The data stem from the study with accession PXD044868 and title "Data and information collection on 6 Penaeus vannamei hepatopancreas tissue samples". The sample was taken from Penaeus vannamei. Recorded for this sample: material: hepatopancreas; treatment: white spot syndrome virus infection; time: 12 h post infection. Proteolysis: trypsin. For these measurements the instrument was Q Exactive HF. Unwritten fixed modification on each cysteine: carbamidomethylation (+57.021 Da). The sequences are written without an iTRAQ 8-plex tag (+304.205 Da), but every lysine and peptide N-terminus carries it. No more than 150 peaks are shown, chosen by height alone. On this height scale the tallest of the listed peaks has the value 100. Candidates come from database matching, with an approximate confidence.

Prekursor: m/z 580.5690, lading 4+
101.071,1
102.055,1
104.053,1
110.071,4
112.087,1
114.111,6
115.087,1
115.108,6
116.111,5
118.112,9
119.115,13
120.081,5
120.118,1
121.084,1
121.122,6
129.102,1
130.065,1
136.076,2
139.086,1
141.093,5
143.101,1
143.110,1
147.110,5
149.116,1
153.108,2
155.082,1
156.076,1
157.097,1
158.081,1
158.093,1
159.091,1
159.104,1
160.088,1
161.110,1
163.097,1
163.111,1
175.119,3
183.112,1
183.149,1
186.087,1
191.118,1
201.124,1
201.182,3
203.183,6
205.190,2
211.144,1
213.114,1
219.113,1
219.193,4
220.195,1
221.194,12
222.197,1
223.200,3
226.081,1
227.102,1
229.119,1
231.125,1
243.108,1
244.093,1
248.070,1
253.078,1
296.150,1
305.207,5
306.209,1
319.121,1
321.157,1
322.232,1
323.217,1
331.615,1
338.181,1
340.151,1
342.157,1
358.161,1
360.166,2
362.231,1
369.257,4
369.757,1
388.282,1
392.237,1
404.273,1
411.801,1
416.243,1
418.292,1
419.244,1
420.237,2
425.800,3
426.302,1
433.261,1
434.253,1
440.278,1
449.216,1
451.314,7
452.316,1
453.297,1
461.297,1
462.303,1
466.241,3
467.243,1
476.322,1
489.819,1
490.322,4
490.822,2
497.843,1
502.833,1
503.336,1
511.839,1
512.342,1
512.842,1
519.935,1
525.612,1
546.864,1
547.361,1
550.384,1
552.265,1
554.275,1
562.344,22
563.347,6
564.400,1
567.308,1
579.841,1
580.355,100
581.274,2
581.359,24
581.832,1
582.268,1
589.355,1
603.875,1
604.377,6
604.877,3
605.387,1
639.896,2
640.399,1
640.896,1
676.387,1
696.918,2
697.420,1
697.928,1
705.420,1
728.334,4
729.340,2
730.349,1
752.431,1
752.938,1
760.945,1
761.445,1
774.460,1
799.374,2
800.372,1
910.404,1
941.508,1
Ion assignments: 175.12 y1 +R | 338.18 y2 +Y | 466.24 y3 +Q | 728.33 y5 +FD | 799.37 y6 +A | 369.26 b1++ +K | 425.80 b2++ +L | 490.32 b3++ +E | 546.86 b4++ +L | 604.38 b5++ +D | 639.90 b6++ +A | 696.92 b7++ +N | 760.95 b8++ +Q | 158.09 y1-NH3 | 321.16 y2-NH3 | 449.22 y3-NH3 | 910.40 y7-NH3 | 752.43 b8-NH3++ | 340.15 internal ELD-H2O | 358.16 internal ELD | 101.07 immonium Q | 102.06 immonium E | 112.09 immonium R-NH3 | 136.08 immonium Y | 114.11 reporter ion | 115.11 reporter ion | 116.11 reporter ion | 118.11 reporter ion | 119.12 reporter ion | 120.12 reporter ion | 121.12 reporter ion | 369.76 b1++ isotope | 426.30 b2++ isotope | 467.24 y3 isotope | 490.82 b3++ isotope | 547.36 b4++ isotope | 604.88 b5++ isotope | 640.40 b6++ isotope | 640.90 b6++ 2nd isotope | 697.42 b7++ isotope | 697.93 b7++ 2nd isotope | 729.34 y5 isotope | 730.35 y5 2nd isotope | 752.94 b8-NH3++ isotope | 761.45 b8++ isotope | 800.37 y6 isotope
Peptide candidates:
  KLELDANQAFDQYR (very high)
Precursor error: -0.5 ppm | Observed mass: 2318.247 Da | Residues whose order the peaks leave open: F10-D11